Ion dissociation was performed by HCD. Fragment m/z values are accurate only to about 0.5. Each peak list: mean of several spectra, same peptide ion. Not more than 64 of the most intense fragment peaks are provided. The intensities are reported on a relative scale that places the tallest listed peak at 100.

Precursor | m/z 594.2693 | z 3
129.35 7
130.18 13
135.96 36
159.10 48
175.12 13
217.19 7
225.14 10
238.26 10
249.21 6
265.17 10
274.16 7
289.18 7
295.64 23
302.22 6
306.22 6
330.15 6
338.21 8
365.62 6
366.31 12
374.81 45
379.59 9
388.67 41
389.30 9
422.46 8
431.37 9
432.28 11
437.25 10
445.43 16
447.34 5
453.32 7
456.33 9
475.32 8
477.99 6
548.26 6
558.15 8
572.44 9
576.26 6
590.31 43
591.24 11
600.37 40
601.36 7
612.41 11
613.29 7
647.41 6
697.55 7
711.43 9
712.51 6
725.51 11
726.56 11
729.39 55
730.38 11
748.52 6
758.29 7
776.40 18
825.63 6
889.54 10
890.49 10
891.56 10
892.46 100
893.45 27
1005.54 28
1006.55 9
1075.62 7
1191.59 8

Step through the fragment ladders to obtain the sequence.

A neutral mass of 1779.786 Da follows from the precursor at m/z 594.2693 with charge 3+.

y-ion ladder, read starting at the C-terminus, from H2O plus a proton (19.018):
y1 175.12: +156.10 = R
y2 306.22: +131.10 = M
y3 437.25: +131.03 = M
y4 600.37: +163.12 = Y
y5 729.39: +129.02 = E
y6 892.46: +163.07 = Y
y7 1005.54: +113.08 = L/I
y8 1191.59: +186.05 = W
Last y ion to MH+: 589.20 = a gap, not read here

b series, read from the N-terminus, starting from a proton (1.007):
b2 225.14: +224.13 = maybe H + S; order not shown
b3 338.21: +113.07 = L/I
b4 475.32: +137.11 = H
b5 590.31: +114.99 = D
b6 776.40: +186.09 = W
b7 889.54: +113.14 = L/I

From these steps alone: (224.13 Da)LHDWLYEYMMR. Mass does not tell L from I, so L stands for either.

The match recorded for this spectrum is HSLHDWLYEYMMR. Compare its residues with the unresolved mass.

224.13 = HS (calculated 224.091)
The whole peptide comes to 1779.786 Da, against 1779.786 measured.

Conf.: 99%
Peak labels: imm Y at 135.96; imm W at 159.10; y1 at 175.12; b2 at 225.14; b4++ at 238.26; y2-NH3 at 289.18; b5++ at 295.64; y2 at 306.22; b3 at 338.21; b6++ at 388.67; y3 at 437.25; b7++ at 445.43; b4 at 475.32; b5 at 590.31; b5 isotope at 591.24; y4 at 600.37; y4 isotope at 601.36; y5-H2O at 711.43; y5 at 729.39; y5 isotope at 730.38; b6 at 776.40; b7 at 889.54; y6 at 892.46; y6 isotope at 893.45; y7 at 1005.54; y7 isotope at 1006.55; y8 at 1191.59